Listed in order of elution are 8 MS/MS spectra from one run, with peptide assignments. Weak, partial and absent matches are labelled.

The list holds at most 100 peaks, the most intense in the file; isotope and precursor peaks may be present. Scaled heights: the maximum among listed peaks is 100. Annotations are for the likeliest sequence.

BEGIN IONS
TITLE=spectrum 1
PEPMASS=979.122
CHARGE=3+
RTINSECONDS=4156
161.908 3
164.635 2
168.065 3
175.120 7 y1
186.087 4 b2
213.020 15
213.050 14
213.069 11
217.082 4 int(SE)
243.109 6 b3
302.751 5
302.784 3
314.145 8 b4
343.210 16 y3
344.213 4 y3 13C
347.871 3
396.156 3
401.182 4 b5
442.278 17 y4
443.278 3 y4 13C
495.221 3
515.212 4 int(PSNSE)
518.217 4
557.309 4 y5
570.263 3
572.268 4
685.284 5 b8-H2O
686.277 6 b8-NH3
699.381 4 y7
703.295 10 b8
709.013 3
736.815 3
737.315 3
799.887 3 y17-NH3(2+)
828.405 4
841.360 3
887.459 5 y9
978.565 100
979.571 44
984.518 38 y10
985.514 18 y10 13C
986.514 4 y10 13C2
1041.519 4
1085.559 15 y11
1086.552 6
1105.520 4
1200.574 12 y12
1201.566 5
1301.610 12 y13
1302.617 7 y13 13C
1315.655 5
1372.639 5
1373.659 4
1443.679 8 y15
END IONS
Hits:
1) NAGASSSQPSNSETTAAATDTPSTAADVPAR as its M+2 isotope - high
2) NAGASSSQPSN(+0.98)SETTAAATDTPSTAADVPAR as its M+1 isotope - very low
Share of listed intensity explained: 46%
Bonds covered: 16 of 30

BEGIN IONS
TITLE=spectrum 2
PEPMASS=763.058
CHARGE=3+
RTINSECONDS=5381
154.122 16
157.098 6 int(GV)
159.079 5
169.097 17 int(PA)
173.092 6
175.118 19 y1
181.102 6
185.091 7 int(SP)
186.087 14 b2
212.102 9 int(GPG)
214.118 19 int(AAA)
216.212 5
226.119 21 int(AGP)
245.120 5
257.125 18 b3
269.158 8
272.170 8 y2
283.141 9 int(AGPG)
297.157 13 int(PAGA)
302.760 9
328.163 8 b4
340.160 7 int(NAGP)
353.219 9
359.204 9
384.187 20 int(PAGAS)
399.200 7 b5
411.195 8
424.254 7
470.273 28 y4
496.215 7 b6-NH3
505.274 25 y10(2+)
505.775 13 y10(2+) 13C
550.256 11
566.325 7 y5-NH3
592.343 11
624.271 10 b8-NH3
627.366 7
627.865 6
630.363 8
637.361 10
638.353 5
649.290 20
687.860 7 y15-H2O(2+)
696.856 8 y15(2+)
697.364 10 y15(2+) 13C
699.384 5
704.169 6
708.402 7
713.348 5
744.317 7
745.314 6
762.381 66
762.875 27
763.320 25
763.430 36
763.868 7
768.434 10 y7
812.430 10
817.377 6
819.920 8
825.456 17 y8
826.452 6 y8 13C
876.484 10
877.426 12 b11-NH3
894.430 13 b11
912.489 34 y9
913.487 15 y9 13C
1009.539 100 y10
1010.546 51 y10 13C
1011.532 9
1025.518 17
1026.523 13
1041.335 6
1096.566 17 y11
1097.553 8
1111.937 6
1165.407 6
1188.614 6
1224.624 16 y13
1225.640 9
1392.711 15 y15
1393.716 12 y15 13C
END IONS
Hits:
1) ANAAANAGPGVPAGASPSGGQLPTPR as its M+1 isotope - high
Share of listed intensity explained: 57%
Bonds covered: 14 of 25

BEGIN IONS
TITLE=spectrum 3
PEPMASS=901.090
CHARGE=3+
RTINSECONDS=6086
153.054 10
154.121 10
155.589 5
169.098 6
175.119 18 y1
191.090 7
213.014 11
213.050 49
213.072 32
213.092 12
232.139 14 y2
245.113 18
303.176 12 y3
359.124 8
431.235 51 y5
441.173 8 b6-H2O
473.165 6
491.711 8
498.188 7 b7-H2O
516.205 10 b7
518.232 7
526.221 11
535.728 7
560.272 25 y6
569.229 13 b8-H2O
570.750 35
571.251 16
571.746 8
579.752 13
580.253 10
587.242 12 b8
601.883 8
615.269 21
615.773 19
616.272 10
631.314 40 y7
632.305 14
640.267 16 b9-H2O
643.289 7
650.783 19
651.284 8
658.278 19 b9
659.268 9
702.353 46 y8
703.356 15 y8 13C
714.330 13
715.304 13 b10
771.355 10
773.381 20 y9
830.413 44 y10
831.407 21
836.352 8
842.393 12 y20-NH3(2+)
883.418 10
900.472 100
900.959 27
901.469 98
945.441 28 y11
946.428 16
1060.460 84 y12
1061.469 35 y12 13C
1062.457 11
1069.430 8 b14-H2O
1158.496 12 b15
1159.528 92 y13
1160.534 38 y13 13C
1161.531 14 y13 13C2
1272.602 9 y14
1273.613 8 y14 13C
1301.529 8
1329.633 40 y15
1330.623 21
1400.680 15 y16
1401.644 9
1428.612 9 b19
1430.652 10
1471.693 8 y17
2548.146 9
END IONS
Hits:
1) ASGGDAGAAGPSTSAAAAGIVDDGAAAEGAAGR as its M+1 isotope - very high
Share of listed intensity explained: 51%
Bonds covered: 21 of 32

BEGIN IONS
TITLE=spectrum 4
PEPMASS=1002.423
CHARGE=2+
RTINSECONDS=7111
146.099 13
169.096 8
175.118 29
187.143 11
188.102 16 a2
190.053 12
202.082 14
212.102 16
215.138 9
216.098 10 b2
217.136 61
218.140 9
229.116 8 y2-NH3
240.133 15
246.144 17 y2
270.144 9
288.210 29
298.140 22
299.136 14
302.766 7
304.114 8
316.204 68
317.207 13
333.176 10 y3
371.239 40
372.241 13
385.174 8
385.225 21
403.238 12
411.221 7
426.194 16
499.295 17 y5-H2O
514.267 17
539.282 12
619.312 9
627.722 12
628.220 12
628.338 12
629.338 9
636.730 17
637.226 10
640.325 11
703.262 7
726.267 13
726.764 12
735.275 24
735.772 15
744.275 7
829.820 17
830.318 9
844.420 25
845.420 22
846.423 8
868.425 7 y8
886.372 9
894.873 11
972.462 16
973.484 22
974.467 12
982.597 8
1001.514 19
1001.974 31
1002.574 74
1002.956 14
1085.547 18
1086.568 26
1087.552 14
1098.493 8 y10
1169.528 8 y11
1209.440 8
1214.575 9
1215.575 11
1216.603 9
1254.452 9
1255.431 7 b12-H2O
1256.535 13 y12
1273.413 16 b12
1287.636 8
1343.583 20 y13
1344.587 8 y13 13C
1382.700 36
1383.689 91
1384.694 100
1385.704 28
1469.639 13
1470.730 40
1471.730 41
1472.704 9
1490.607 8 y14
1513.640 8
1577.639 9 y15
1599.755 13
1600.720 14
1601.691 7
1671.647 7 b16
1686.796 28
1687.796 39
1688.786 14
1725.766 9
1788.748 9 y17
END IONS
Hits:
1) NTPNSM(+15.99)SSADDDITIASNL and a sodium ion in place of a proton (+21.982 Da), position not fixed by the fragments - low

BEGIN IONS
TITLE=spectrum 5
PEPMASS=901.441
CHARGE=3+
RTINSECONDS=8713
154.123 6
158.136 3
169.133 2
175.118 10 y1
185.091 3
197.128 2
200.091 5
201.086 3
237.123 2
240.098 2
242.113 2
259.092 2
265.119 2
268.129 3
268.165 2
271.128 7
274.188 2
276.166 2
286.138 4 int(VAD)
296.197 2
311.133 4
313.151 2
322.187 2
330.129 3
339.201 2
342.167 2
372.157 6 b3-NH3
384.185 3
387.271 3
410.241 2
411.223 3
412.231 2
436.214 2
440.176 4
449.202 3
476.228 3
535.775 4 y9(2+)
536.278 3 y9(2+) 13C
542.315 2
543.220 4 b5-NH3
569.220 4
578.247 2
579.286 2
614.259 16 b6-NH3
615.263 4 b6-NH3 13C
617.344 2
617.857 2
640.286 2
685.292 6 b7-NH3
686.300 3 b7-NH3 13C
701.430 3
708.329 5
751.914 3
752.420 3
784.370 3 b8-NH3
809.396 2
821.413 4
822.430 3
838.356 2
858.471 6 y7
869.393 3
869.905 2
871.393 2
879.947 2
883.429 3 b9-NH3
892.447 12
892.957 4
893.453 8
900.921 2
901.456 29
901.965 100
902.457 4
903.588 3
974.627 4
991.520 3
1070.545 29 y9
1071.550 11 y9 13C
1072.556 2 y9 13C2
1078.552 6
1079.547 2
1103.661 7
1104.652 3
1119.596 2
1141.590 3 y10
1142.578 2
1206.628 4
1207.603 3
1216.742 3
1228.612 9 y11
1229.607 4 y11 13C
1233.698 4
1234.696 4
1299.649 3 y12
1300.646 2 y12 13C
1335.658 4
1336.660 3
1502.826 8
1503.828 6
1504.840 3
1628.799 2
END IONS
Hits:
1) QLM(+15.99)GNAAVVADESTASAPDAQEILER - high
Share of listed intensity explained: 26%
Bonds covered: 6 of 25

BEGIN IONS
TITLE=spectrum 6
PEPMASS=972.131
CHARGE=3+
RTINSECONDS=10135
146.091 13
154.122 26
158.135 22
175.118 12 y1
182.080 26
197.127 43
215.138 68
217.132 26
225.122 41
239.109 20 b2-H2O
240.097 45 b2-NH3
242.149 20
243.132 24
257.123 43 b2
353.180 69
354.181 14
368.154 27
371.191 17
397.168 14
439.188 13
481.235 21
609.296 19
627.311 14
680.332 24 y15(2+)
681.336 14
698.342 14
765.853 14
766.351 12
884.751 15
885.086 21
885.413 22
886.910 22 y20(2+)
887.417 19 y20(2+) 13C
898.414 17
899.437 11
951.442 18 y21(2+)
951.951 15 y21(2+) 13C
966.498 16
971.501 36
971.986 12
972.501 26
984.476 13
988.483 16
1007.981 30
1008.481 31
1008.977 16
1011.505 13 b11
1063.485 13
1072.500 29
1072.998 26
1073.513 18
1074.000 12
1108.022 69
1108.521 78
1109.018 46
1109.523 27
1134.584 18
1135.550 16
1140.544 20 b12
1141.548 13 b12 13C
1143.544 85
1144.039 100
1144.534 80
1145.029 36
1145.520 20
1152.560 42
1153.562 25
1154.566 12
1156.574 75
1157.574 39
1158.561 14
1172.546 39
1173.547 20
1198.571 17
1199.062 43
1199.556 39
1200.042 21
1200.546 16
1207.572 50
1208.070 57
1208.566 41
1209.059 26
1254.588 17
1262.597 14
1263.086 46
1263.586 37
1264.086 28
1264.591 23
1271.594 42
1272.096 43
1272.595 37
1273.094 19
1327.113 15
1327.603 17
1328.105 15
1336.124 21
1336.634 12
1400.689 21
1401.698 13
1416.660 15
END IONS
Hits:
1) QQAAEAAAAKAEAAEAAEAGGADADAATIAAR as its M+2 isotope - very low
2) GGQYGPGAGGAPGAFRPGAPGGPPQGSYGSGAR as its M+1 isotope - very low
3) MM(+15.99)GAGEDGGGGGGKGAAFNNTINLLSMRGR as its M+2 isotope - very low

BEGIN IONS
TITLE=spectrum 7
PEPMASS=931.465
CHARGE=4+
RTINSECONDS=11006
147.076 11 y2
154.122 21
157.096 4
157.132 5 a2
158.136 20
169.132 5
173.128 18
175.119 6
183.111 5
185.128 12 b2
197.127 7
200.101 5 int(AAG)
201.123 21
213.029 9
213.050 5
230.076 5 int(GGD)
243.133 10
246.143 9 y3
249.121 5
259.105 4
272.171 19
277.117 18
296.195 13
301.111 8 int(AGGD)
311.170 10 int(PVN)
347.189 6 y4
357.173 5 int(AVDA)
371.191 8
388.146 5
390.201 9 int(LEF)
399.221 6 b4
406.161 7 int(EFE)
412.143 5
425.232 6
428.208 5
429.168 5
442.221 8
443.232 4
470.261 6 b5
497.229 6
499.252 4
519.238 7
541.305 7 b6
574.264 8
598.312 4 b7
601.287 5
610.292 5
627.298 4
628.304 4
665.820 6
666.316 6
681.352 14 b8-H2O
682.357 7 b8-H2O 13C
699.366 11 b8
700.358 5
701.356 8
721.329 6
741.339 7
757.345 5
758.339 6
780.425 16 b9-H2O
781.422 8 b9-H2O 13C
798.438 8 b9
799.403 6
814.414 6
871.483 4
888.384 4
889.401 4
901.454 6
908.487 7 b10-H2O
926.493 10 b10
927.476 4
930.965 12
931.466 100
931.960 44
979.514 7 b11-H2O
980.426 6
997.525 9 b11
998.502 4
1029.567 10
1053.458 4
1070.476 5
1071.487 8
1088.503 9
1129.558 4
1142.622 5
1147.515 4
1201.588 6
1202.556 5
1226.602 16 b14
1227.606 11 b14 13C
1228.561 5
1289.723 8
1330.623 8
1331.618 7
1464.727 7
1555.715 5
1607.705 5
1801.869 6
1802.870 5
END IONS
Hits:
1) LAVDAAGTVQAGGDLSEPVNTTNNM(+15.99)SLLEFELVTVGA as its M+3 isotope - low
2) LAVDAAGTVQAGGDLSEPVNTTNN(+0.98)M(+15.99)SLLEFELVTVGA as its M+2 isotope - very low
3) LAVDAAGTVQAGGDLSEPVN(+0.98)TTNNM(+15.99)SLLEFELVTVGA as its M+2 isotope - very low
4) LAVDAAGTVQAGGDLSEPVNTTN(+0.98)NM(+15.99)SLLEFELVTVGA as its M+2 isotope - very low

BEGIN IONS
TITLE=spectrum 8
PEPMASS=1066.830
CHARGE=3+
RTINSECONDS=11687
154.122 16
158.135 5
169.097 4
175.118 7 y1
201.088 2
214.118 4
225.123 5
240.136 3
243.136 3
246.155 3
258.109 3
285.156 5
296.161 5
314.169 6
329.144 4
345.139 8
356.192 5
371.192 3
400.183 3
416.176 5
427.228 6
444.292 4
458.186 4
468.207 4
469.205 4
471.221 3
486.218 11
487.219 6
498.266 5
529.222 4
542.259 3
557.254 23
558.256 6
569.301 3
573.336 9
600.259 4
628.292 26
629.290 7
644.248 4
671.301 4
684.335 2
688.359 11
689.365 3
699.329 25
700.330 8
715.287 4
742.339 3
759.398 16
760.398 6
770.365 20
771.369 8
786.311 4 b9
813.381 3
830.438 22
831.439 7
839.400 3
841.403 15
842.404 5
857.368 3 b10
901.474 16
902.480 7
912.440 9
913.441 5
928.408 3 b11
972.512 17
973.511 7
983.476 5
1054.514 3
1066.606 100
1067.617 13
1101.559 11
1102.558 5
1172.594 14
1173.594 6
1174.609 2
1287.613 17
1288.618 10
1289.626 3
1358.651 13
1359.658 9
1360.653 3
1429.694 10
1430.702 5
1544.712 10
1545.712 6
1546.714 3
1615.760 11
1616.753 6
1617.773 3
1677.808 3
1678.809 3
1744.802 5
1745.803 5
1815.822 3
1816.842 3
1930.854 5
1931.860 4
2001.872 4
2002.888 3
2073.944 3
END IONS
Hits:
1) DDAAAAAAEAAAAEAAAVQAAAEESERLAELDR - low

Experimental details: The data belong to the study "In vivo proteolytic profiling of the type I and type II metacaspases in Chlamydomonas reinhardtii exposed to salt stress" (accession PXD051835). The sample was sourced from Chlamydomonas reinhardtii. Cell lysis, protein N-termini and lysines butyrylated with light (wild type) or heavy 13C4 (mutant) NHS-butyrate, 1:1 mixing, ArgC-like trypsin digestion, SCX N-terminal peptide enrichment, methionine oxidation; nanoLC C18, Q Exactive HF DDA top-8. Proteins were digested with trypsin. Run on Q Exactive HF, fragmented with HCD.